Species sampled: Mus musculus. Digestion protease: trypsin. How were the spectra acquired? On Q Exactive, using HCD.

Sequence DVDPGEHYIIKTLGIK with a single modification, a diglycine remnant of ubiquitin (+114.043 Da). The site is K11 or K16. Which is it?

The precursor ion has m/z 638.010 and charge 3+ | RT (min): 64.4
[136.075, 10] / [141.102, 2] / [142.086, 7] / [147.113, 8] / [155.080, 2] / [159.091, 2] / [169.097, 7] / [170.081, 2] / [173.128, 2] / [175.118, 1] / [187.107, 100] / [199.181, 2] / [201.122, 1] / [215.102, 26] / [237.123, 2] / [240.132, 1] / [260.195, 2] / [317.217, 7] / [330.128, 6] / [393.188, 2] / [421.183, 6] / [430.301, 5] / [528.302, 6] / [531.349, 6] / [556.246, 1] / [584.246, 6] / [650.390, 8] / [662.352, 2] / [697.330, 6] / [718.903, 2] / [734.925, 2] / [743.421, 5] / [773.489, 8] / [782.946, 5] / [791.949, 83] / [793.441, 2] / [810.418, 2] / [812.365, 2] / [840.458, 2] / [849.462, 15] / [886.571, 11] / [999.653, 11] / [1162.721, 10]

So it is K11: DVDPGEHYIIK[GG]TLGIK. The evidence from y1 at 147.113, y3 at 317.217 and y5 at 531.349 fits K11 and not K16.

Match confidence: confident, 99%
Fragment ions:
  147.113 y1
  260.195 y2
  317.217 y3
  430.301 y4
  531.349 y5
  773.489 y6
  886.571 y7
  999.653 y8
  1162.721 y9
  650.390 y10(2+)
  743.421 y12(2+)
  791.949 y13(2+)
  528.302 y13(3+)
  849.462 y14(2+)
  215.102 b2
  330.128 b3
  782.946 y13-18(2+)
  840.458 y14-18(2+)
  187.107 a2
  155.080 int. PG
  421.183 int. PGEH
  584.246 int. PGEHY
  697.330 int. PGEHYI
  136.075 Imm-Y